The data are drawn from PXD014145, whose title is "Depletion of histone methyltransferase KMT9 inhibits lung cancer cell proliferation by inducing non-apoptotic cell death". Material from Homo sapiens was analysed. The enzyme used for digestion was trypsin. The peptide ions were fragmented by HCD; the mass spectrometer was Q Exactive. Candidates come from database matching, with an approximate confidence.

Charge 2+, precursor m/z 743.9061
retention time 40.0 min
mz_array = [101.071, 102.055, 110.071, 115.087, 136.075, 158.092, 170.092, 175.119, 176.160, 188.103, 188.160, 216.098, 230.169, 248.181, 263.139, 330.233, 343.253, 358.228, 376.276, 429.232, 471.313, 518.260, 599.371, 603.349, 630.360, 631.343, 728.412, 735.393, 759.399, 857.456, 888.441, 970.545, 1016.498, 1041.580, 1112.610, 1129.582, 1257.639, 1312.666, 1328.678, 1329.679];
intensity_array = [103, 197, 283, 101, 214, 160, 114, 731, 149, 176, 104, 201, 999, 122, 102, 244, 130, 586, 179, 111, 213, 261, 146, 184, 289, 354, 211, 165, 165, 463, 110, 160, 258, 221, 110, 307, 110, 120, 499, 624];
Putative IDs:
- (tmt)-QLQEELAAAER: high, 99%
Mods: a TMT 6/10/11-plex tag on the N-terminus
Precursor error: -0.9 ppm
Explained intensity: 59%
Bond coverage: 9 of 10
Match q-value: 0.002
Measured neutral mass: 1485.798 Da
Peptide ends: one end was not made by the enzyme
Order taken from the database: A9-E10
What each peak is:
  175.119 y1+
  630.360 y6+
  759.399 y7+
  888.441 y8+
  1016.498 y9+
  1129.582 y10+
  358.228 b1+
  471.313 b2+
  599.371 b3+
  728.412 b4+
  857.456 b5+
  970.545 b6+
  1041.580 b7+
  1112.610 b8+
  158.092 y1-NH3+
  330.233 a1+
  735.393 p-NH3++
  101.071 imm(Q)
  102.055 imm(E)
  230.169 intact tag